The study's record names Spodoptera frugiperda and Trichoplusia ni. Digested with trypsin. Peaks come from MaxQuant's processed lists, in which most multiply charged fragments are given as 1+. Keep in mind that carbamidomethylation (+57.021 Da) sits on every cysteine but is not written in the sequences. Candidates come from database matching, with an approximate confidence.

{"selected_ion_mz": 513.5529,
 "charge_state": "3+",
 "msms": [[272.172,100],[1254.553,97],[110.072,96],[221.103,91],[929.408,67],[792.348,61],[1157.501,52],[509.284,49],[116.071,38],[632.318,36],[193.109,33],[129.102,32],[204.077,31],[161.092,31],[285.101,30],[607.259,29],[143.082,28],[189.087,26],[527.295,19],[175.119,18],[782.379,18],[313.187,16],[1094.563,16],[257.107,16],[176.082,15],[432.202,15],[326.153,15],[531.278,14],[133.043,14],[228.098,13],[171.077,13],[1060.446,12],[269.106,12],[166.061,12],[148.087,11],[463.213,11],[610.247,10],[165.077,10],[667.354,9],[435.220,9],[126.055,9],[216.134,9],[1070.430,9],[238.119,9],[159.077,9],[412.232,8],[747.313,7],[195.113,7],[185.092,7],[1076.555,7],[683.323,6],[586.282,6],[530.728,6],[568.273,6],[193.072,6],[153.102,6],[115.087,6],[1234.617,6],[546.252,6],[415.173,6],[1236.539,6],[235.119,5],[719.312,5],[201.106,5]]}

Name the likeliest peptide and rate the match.
M(+15.99)HPPMHCTVCPR
Estimated probability: 99%

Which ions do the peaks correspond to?
272.17,y2
1254.55,y10
110.07,H immonium
221.10,b2-64
929.41,y7
792.35,y6
1157.50,y9
632.32,y5
285.10,b2
175.12,y1
257.11,a2
432.20,y3
326.15,int PPM
133.04,C(cam) immonium
1060.45,y8
269.11,int MH
463.21,int HPPM
610.25,b5
747.31,b6
195.11,int PP
530.73,y8(2+)
546.25,b5-64
415.17,y3-17
1236.54,y10-18
235.12,int HP
719.31,a6